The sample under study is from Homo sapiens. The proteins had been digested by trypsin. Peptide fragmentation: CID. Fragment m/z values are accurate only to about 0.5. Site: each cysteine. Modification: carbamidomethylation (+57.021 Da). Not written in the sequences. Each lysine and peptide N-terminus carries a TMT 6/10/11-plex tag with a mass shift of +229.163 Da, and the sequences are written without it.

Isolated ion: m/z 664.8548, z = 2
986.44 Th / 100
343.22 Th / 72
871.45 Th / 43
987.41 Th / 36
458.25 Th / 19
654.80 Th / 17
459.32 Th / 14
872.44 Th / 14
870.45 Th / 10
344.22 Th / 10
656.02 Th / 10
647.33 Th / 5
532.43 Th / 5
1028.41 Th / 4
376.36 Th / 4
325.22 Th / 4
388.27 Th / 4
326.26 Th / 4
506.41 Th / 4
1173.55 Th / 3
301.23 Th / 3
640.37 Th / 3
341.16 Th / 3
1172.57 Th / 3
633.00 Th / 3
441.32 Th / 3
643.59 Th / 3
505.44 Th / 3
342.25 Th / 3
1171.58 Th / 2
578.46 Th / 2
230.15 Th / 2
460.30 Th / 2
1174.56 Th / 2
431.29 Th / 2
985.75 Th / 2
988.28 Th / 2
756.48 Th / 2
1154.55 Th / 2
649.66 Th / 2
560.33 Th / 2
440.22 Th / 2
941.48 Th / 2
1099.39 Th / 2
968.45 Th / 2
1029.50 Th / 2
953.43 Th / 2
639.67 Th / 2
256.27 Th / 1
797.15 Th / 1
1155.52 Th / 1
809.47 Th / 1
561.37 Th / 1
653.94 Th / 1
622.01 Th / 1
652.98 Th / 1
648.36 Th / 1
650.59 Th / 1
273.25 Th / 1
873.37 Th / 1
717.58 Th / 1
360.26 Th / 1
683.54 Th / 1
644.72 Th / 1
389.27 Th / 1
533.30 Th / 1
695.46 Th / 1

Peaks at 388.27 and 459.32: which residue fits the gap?
That is a gap of 71.05, so it matches alanine (A) (residue mass 71.04).

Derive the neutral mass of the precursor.
The expression (m/z − 1.00728) × 2 evaluates to 1327.695 Da.

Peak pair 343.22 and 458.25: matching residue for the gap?
The distance between the peaks is 115.03, which fits the residue mass of aspartate (D), 115.03.

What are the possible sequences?
1) ASAPSLDDPAR, confident

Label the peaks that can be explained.
b1	301.23
y3-H2O	325.22
y3	343.22
b2	388.27
b2 isotope	389.27
a3	431.29
y4	458.25
b3	459.32
b3 isotope	460.30
y8	870.45
b7	871.45
b7 isotope	872.44
b8	986.44
b8 isotope	987.41
y10	1028.41
y10 isotope	1029.50

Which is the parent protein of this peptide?
Phospholipid phosphatase-related protein type 3 (PLPPR3, Q6T4P5), residues 380 to 390.